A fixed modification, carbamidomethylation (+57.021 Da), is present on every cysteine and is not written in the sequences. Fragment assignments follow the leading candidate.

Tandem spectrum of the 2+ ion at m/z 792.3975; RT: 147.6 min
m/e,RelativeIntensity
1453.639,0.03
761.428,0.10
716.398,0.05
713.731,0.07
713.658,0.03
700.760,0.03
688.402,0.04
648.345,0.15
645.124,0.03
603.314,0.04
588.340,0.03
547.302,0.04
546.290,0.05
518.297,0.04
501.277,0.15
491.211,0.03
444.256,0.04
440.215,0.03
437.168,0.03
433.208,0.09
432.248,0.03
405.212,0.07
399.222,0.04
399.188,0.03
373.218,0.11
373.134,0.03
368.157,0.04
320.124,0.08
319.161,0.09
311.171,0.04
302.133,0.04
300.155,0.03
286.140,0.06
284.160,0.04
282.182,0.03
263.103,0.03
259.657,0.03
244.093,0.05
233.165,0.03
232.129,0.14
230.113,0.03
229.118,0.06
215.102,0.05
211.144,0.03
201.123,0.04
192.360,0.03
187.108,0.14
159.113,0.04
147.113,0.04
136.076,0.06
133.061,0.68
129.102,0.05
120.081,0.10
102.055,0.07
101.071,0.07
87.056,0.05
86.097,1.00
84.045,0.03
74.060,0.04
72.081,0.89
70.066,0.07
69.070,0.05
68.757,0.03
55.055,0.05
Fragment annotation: 133.061 is y1+, 232.129 is y2+, 319.161 is y3+, 432.248 is y4+, 263.103 is b2+, 320.124 is b3+, 433.208 is b4+, 546.290 is b5+, 603.314 is b6+, 716.398 is b7+, 215.102 is y2-NH3+, 302.133 is y3-NH3+, 405.212 is a4+, 518.297 is a5+, 688.402 is a7+, 159.113 is SV-CO internal, 187.108 is SV internal, 201.123 is IS internal, 286.140 is DGI internal, 399.222 is DGIL internal, 437.168 is GYDT internal, 72.081 is imm(V), 74.060 is imm(T), 86.097 is imm(L/I), 87.056 is imm(N), 120.081 is imm(F), 136.076 is imm(Y)
Suggested sequence: FDGILGLGYDTISVN 99%
Modified residues: none
Error: -4.7 ppm
Explained intensity: 69%
Backbone bonds with an ion: 10 of 14
Source protein: Saccharopepsin (CNAG_00581, J9VH59)
Taxon: Cryptococcus neoformans
Specificity: one end was not made by the enzyme

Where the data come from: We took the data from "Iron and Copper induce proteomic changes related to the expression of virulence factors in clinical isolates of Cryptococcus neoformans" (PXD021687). Sample source (organism): Cryptococcus neoformans VNI. The study asks how combined iron and copper exposure changes the cytoplasmic proteome of two clinical isolates of Cryptococcus neoformans var. grubii VNI with high and low pathogenicity. Each isolate was grown in minimal medium with or without 50 µM iron plus 500 µM copper, in four biological replicates, and the conditions were compared by label-free quantitative proteomics. Recorded for this sample: strain: clinical isolate 2807 (VNI); material: cytoplasmic protein extract of yeast cells; medium: minimal medium. Digest: trypsin. Tandem mass spectra were obtained on Q Exactive HF.